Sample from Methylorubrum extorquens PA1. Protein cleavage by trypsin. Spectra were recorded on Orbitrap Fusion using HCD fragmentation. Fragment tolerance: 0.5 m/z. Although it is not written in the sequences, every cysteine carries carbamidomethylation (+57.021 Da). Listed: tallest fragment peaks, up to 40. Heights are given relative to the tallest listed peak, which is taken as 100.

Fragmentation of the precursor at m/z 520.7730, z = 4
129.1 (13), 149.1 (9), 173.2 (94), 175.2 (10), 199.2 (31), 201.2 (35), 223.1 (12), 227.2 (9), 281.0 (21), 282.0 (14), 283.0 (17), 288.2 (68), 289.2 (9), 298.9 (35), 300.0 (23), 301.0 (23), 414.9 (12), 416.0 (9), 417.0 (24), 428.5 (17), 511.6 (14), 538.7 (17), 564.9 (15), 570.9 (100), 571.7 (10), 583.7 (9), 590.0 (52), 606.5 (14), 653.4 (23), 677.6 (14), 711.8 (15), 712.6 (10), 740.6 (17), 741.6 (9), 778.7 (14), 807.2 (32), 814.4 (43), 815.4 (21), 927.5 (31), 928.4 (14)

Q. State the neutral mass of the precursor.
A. Subtract 1.00728 from the m/z and multiply the result by 4: 2079.063 Da.

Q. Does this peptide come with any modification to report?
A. No.

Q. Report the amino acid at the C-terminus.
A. R (arginine).

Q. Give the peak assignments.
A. y1 at 175.2; y2 at 288.2; y5 at 653.4; y10²⁺ at 606.5; y11³⁺ at 428.5; y12²⁺ at 677.6; y14²⁺ at 778.7; y15²⁺ at 807.2; y16³⁺ at 570.9; b2 at 201.2; a2 at 173.2

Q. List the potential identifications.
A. {"TVLGPGSDAAHGNHLHLDLR": "confident, 99%"}

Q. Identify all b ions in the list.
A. b2.

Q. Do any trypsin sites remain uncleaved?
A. None were missed.